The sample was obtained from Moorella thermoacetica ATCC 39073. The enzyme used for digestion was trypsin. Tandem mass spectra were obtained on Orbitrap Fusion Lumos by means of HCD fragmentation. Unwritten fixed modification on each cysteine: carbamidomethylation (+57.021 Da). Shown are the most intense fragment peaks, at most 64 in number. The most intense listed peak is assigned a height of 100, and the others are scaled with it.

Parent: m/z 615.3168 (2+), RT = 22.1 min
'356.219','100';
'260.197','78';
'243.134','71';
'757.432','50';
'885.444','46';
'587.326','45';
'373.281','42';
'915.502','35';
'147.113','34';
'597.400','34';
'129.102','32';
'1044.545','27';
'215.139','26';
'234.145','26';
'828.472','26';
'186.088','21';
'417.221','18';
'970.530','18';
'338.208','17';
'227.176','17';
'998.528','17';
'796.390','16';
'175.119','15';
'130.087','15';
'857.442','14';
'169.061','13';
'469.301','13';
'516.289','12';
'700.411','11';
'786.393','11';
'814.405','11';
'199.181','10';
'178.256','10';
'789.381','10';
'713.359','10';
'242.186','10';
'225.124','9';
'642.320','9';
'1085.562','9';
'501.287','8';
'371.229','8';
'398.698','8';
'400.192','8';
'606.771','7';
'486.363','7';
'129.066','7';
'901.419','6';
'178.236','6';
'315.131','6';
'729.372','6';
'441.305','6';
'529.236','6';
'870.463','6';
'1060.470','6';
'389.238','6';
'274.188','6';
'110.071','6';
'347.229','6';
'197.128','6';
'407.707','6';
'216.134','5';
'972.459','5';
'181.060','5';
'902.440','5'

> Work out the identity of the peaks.
175.119 y_1 +R; 417.221 y_4 +ANG; 516.289 y_5 +V; 587.326 y_6 +A; 700.411 y_7 +I; 757.432 y_8 +G; 828.472 y_9 +A; 915.502 y_10 +S; 1044.545 y_11 +E; 186.088 b_2 +GQ; 315.131 b_3 +E; 400.192 y_4-NH3; 169.061 b_2-NH3; 796.390 b_9-NH3

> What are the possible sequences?
GQESAGIAVANGR
Match probability: 99%